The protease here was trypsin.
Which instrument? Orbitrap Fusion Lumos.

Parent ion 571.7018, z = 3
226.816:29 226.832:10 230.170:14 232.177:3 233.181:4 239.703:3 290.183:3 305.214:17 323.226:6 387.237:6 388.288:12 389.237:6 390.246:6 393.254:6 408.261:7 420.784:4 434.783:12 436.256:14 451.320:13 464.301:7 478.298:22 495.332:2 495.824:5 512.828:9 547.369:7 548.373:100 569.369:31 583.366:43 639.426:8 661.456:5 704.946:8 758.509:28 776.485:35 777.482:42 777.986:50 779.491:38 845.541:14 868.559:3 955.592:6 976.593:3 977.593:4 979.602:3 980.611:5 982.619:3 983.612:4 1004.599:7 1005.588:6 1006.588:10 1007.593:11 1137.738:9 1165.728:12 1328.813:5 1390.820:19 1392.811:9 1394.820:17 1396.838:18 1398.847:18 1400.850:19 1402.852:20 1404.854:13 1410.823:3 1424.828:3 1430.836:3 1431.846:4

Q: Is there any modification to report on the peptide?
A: Yes. Modification list: a TMTpro tag on the N-terminus, a TMTpro tag on K2 and a TMTpro tag on K7.

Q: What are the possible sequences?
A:
1) [+304.2071]-MK[+304.2071]SPLPK[+304.2071] (99%)

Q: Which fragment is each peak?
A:
451.320,y_1
548.373,y_2
661.456,y_3
758.509,y_4
845.541,y_5
639.426,y_6^2
436.256,b_1
868.559,b_2
434.783,b_2^2
955.592,b_3
478.298,b_3^2
1165.728,b_5
583.366,b_5^2
408.261,a_1
1137.738,a_5
305.214,tag ion